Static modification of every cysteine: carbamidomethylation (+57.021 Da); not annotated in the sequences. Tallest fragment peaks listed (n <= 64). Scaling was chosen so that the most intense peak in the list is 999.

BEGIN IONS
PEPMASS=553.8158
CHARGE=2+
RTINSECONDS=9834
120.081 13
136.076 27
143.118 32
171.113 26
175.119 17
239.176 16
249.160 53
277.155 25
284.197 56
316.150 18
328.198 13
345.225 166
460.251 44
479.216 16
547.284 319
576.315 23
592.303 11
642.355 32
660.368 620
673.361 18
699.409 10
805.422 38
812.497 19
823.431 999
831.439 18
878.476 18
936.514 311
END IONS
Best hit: GLLYLSDLGR
Reliability: high, 99%
Other candidates: n/a
Chemical formula: C50H83N13O15; Calculated monoisotopic mass: 1105.6132 Da; Precursor mass error: +3.5 ppm; Matched intensity: 95%; Bond coverage: 7 of 9; Precursor neutral mass: 1105.617 Da; Peptide ends: one end was not made by the enzyme; Order taken from the database: G1-L2, L8-G9
Labelled peaks: 136.08 = Y immonium | 143.12 = a2 | 171.11 = b2 | 175.12 = y1 | 249.16 = int(LY-CO) | 277.16 = int(LY) | 284.20 = b3 | 316.15 = int(LSD) | 328.20 = y3-NH3 | 345.23 = y3 | 460.25 = y4 | 479.22 = int(YLSD) | 547.28 = y5 | 642.36 = y6-H2O | 660.37 = y6 | 805.42 = y7-H2O | 823.43 = y7 | 936.51 = y8

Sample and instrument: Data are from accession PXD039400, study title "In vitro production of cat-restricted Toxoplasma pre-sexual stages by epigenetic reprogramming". The study covers Homo sapiens and Toxoplasma gondii RH. Sample conditions: strain: RH AP2XII-1 mAID / AP2XI-2 mAID; material: infected human foreskin fibroblast cells; genotype: AP2XII-1 and AP2XI-2 conditional double knockdown (auxin-inducible degron); treatment: indole-3-acetic acid (AP2 depletion); time: 48 h; medium: DMEM with 10% fetal bovine serum. The digestion used trypsin. For these measurements the instrument was Q Exactive HF.